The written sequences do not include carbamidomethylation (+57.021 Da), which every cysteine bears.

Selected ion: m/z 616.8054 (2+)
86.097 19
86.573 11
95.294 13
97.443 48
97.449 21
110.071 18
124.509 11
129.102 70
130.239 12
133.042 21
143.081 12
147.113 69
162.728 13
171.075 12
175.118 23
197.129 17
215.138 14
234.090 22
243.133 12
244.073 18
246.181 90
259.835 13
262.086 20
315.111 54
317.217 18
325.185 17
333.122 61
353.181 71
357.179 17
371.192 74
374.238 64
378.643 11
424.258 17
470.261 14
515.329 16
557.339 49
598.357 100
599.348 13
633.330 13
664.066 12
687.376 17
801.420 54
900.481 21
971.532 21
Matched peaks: y2 = 246.181, y1-H2O = 129.102, y1 = 147.113, b3 = 333.122, b3-H2O = 315.111, y8 = 801.420, a2 = 234.090, a1 = 133.042, y10 = 971.532, y9 = 900.481, b2 = 262.086, y3 = 317.217, b2-H2O = 244.073, y7 = 687.376
Rank 1: CTAVNGQGQAVK (99%)
Molecular formula: C49H85N17O18S
Theoretical neutral mass: 1231.5979 Da
Share of listed intensity explained: 42%
Backbone bonds with an ion: 7 of 11
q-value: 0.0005
Stretches of unproven order: C1-T2, G6-Q9

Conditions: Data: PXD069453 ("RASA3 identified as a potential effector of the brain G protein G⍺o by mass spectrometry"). Sample origin: Mus musculus. The sample: material: whole brain lysate immunoprecipitate; treatment: control IgG IP; extract: gel plug in-gel tryptic digest. Proteolytic enzyme: trypsin. Fragment spectra were generated by HCD and measured on Q Exactive Plus.